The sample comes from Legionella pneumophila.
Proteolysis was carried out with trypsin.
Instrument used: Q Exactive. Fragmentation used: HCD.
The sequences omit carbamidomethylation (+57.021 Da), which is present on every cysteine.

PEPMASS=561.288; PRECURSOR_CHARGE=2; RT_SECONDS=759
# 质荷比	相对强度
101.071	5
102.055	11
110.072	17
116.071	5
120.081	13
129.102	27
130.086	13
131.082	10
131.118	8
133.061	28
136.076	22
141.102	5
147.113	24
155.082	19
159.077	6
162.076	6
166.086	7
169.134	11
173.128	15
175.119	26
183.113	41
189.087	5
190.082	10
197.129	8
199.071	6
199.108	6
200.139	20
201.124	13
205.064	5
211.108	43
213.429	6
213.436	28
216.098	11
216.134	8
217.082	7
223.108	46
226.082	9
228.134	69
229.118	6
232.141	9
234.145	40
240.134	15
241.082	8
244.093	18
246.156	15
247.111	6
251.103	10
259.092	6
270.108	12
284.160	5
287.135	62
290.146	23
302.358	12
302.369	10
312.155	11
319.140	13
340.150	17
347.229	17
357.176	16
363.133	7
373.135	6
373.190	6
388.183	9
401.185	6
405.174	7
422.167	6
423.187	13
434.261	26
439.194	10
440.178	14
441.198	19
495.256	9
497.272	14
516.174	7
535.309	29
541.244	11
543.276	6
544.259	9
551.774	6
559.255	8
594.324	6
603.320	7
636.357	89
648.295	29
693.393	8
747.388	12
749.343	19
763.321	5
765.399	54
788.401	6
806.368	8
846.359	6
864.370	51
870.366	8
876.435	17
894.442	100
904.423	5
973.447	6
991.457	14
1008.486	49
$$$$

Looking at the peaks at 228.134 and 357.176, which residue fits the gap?
It works out to 129.042, which fits glutamate (E) (residue mass 129.043).

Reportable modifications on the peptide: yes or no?
No, there is none to report.

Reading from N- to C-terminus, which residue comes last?
The residue is lysine (K).

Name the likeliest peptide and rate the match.
LNEETTSLSK
Confidence: 99%

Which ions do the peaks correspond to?
imm E (102.055), y1-H2O (129.102), y1-NH3 (130.086), y1 (147.113), a2 (200.139), b2-NH3 (211.108), y2-H2O (216.134), b2 (228.134), y2 (234.145), b3-NH3 (340.150), y3 (347.229), b3 (357.176), int NEE (373.135), y4 (434.261), y5 (535.309), y6 (636.357), y7-H2O (747.388), y7 (765.399), y8-H2O (876.435), y8 (894.442), y9-NH3 (991.457), y9 (1008.486)

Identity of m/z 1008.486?
The identity of the m/z 1008.486 peak is y9: the last 9 residues (NEETTSLSK), charge 1+.

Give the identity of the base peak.
m/z 894.442 is assigned as y8, that is, the last 8 residues (EETTSLSK), charge 1+.

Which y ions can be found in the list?
y1, y2, y3, y4, y5, y6, y7, y8 and y9.